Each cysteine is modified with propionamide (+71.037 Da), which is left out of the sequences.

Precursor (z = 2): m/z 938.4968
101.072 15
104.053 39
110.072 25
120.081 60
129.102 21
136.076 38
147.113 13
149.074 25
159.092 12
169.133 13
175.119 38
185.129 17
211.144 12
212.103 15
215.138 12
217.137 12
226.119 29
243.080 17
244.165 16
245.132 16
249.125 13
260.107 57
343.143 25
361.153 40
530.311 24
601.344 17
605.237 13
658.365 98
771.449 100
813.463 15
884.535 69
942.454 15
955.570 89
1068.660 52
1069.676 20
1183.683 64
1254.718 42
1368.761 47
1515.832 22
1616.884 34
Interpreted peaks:
175.119  y1 +R
530.311  y6
601.344  y7 +A
658.365  y8 +G
771.449  y9 +I
884.535  y10 +I
955.570  y11 +A
1068.660  y12 +L
1183.683  y13 +D
1254.718  y14 +A
1368.761  y15 +N
1515.832  y16 +F
1616.884  y17 +T
260.107  b2 +MQ
361.153  b3 +T
243.080  b2-NH3
343.143  b3-H2O
605.237  b5-NH3
185.129  int(LA)
249.125  int(TF)
101.072  imm Q
104.053  imm M
120.081  imm F
Candidates, best first:
1) MQTFNADLAIIGAGGAGLR [confident]
Mods: none
Elemental formula: C81H134N24O25S
Intensity explained: 76%
Bonds covered: 13 of 18
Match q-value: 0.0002
Neutral mass: 1874.979 Da

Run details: Digestion protease: trypsin. Analysis was carried out on Q Exactive.